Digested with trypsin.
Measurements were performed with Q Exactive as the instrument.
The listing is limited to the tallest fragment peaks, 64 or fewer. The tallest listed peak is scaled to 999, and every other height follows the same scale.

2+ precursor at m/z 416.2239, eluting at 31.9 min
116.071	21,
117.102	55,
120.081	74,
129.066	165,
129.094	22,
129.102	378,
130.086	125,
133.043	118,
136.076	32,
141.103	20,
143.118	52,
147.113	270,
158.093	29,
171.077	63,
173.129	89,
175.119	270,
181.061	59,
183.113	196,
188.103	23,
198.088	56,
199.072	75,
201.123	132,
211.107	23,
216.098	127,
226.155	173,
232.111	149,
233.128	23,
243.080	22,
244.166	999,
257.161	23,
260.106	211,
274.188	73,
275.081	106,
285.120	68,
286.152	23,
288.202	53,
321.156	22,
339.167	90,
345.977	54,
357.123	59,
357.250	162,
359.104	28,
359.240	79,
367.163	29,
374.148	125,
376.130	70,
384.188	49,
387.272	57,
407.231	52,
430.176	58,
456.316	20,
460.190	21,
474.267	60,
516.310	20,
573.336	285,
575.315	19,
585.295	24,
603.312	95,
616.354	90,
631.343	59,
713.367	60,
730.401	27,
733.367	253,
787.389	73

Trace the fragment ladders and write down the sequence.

The precursor's neutral mass is 830.433 Da, given m/z 416.2239 and charge 2+.

y series | from C-terminus | start H2O + H+ (19.018):
y1 147.113: +128.095 = K
y2 244.166: +97.053 = P
y3 357.250: +113.084 = L/I
y4 456.316: +99.066 = V
y5 616.354: +160.038 = C(+57.02)
y6 730.401: +114.047 = N
From the end of the y ladder to the whole peptide (MH+): 101.04 = T

b series read N-terminus first; origin at a proton (1.007):
b2 216.098: +215.091 = tentatively N + T, or Q + S, order unknown
b3 376.130: +160.032 = C(+57.02)

The assignment is TNC[+57.0215]VIPK, and calculation gives its mass as 830.432 Da. Telling L from I takes more than these masses.

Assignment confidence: 0.99
Fragment matches: 147.113 (y1 +K), 244.166 (y2 +P), 357.250 (y3 +I), 456.316 (y4 +V), 616.354 (y5 +C[+57.0215]), 730.401 (y6 +N), 216.098 (b2 +TN), 376.130 (b3 +C[+57.0215]), 129.102 (y1-H2O), 130.086 (y1-NH3), 226.155 (y2-H2O), 713.367 (y6-NH3), 198.088 (b2-H2O), 199.072 (b2-NH3), 359.104 (b3-NH3), 188.103 (a2), 374.148 (internal-NC[+57.0215]V), 133.043 (imm. C(cam))